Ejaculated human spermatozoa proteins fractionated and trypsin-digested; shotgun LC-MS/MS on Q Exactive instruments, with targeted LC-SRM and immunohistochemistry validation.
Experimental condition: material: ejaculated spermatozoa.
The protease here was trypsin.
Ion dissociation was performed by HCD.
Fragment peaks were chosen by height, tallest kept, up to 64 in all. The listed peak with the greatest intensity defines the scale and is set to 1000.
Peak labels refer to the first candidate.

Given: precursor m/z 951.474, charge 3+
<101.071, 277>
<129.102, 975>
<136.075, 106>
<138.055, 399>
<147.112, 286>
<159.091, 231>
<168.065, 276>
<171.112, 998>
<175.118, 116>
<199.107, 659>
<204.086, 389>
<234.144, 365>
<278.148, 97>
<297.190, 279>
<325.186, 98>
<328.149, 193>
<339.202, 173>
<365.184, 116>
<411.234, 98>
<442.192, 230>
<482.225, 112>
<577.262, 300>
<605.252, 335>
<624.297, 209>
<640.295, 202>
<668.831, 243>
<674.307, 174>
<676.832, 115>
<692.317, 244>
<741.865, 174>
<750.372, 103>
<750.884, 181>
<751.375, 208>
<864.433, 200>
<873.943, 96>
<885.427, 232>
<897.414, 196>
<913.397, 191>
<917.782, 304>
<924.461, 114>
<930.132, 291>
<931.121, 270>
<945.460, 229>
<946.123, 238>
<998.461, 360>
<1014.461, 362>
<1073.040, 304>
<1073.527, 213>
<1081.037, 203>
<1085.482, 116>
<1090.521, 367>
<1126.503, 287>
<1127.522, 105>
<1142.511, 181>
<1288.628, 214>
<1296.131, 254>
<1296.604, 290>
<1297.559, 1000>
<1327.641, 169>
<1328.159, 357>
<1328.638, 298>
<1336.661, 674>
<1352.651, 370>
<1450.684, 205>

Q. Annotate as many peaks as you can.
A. y1 +K 147.112, y2 +S 234.144, y4 +TM(ox) 482.225, y6 +SA 640.295, y8 +C(cam)L 913.397, y9 +T 1014.461, y10 +Q 1142.511, y12 +PL 1352.651, y12(2+) 676.832, y20(2+) 1081.037, y24(2+) 1327.641, y25(3+) +P 917.782, b2 +TP 199.107, b6 692.317, b10 1090.521, b14(2+) 750.884, y1-H2O 129.102, b3-H2O 278.148, b6-H2O 674.307, b14-H2O(2+) 741.865, a2 171.112, precursor-CH4SO(3+) 930.132, precursor-H2O(3+) 945.460, int PAK 297.190, int NPL 325.186, int PLQ 339.202, int PAKN 411.234, imm. Q 101.071

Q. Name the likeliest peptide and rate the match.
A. TPPQMHPVTTPAKNPLQTC(cam)LSATM(ox)SK (highly likely)